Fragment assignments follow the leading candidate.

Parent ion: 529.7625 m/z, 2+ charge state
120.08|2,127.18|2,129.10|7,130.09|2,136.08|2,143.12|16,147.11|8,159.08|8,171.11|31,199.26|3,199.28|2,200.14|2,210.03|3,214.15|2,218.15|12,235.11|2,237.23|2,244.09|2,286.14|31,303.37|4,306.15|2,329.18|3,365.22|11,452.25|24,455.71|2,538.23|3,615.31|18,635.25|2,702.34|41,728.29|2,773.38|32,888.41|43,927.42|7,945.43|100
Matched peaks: 147.11 = y1 +K | 218.15 = y2 +A | 365.22 = y3 +F | 452.25 = y4 +S | 615.31 = y5 +Y | 702.34 = y6 +S | 773.38 = y7 +A | 888.41 = y8 +D | 945.43 = y9 +G | 171.11 = b2 +LG | 286.14 = b3 +D | 129.10 = y1-H2O | 130.09 = y1-NH3 | 200.14 = y2-H2O | 927.42 = y9-H2O | 143.12 = a2 | 159.08 = internal AS | 235.11 = internal SF | 244.09 = internal GDA | 306.15 = internal SFA | 120.08 = F immonium | 136.08 = Y immonium
Potential peptides:
- LGDASYSFAK	99%
Mods: none; Molecular formula: C48H71N11O16; Theoretical neutral mass: 1057.5080 Da; Precursor mass error: +2.3 ppm; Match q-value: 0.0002; Stretches of unproven order: none

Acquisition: The protein sample was treated with trypsin for digestion. Ion dissociation was performed by HCD.